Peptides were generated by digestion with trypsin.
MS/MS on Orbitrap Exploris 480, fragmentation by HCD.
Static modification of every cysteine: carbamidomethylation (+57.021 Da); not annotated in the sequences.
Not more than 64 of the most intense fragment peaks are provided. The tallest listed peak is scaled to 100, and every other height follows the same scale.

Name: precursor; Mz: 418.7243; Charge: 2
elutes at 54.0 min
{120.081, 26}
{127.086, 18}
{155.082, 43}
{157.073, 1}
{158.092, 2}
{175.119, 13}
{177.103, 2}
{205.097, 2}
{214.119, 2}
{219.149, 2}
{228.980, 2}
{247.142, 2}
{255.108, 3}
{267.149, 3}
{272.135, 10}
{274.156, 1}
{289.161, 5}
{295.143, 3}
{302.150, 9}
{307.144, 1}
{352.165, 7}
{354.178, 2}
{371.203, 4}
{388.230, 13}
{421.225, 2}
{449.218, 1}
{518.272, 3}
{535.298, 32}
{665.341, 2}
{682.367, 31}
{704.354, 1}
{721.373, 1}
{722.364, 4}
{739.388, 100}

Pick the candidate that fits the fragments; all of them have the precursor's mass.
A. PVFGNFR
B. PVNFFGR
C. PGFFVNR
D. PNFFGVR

C, i.e. PGFFVNR. Totals of matched b and y ions: 2 for A, 2 for B, 9 for C and 2 for D.

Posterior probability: 99%
Peak identities:
y1	175.119
y2	289.161
y3	388.230
y4	535.298
y5	682.367
y6	739.388
b2	155.082
b3	302.150
b4	449.218
y1-NH3	158.092
y2-NH3	272.135
y3-NH3	371.203
y4-NH3	518.272
y5-NH3	665.341
y6-NH3	722.364
a2	127.086
a3	274.156
a4	421.225
int(GF-CO)	177.103
int(GF)	205.097
int(VN)	214.119
int(FV-CO)	219.149
int(FV)	247.142
int(FF-CO)	267.149
int(FF)	295.143
int(GFF)	352.165
imm(F)	120.081